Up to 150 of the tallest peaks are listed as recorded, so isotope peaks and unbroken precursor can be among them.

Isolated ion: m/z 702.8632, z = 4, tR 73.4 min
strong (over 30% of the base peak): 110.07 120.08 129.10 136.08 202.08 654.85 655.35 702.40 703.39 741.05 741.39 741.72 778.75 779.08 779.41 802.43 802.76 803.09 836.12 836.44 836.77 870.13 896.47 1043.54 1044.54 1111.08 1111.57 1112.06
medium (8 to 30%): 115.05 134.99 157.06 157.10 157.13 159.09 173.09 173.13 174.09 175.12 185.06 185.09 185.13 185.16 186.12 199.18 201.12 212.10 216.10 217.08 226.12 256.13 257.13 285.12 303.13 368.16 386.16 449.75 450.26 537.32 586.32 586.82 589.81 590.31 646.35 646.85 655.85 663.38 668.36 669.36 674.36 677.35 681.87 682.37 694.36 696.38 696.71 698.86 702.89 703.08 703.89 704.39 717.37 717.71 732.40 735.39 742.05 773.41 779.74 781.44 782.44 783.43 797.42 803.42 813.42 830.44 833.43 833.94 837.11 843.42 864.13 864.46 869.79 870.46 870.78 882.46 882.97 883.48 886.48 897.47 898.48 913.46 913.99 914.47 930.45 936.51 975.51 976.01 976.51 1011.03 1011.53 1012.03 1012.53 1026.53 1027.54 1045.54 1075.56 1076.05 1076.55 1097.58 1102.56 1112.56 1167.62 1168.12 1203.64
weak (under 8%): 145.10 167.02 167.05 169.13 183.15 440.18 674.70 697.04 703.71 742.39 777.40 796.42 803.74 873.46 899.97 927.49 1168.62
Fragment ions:
mz,ion
175.12,y1
537.32,y4
668.36,y5
781.44,y6
896.47,y7
1043.54,y8
586.32,y9 2+
654.85,y10 2+
975.51,y15 2+
1011.03,y16 2+
674.36,y16 3+
1075.56,y17 2+
717.37,y17 3+
1111.08,y18 2+
741.05,y18 3+
1167.62,y19 2+
778.75,y19 3+
802.43,y20 3+
836.12,y21 3+
869.79,y22 3+
202.08,b2
303.13,b3
873.46,y14-H2O 2+
1102.56,y18-NH3 2+
185.06,b2-NH3
285.12,b3-H2O
386.16,b4-H2O
174.09,a2
145.10,int TA-CO
157.13,int AI-CO
173.09,int TA
185.13,int AI
216.10,int NT
110.07,imm H
120.08,imm F
136.08,imm Y
159.09,imm W
586.82,y9 2+ isotope
655.35,y10 2+ isotope
655.85,y10 2+ 2nd isotope
669.36,y5 isotope
717.71,y17 3+ isotope
741.39,y18 3+ isotope
741.72,y18 3+ 2nd isotope
742.05,y18 3+ 3rd isotope
779.08,y19 3+ isotope
779.41,y19 3+ 2nd isotope
779.74,y19 3+ 3rd isotope
782.44,y6 isotope
802.76,y20 3+ isotope
803.09,y20 3+ 2nd isotope
803.42,y20 3+ 3rd isotope
836.44,y21 3+ isotope
836.77,y21 3+ 2nd isotope
837.11,y21 3+ 3rd isotope
870.13,y22 3+ isotope
870.46,y22 3+ 2nd isotope
897.47,y7 isotope
898.48,y7 2nd isotope
976.01,y15 2+ isotope
976.51,y15 2+ 2nd isotope
1011.53,y16 2+ isotope
1012.03,y16 2+ 2nd isotope
1012.53,y16 2+ 3rd isotope
1044.54,y8 isotope
1045.54,y8 2nd isotope
1111.57,y18 2+ isotope
1168.12,y19 2+ isotope
1168.62,y19 2+ 2nd isotope
Peptide: SNTTAIAEAWARLDHKFDLMYAKR
Assignment confidence: 0.99
Competing matches: none
Modifications: none
Elemental formula: C125H194N36O36S
Monoisotopic mass: 2807.4177 Da
Precursor error: +2.1 ppm
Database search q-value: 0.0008
Measured neutral mass: 2807.424 Da
Order taken from the database: S1-N2, W10-D14, Y21-K23

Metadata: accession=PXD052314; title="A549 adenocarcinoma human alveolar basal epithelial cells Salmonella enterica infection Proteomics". Species listed for the study: Escherichia coli and Homo sapiens. The sample: strain: A549; material: cells. A protease was not used on the sample before the peptides were measured. Precursors were fragmented using HCD; instrument: Orbitrap Exploris 480.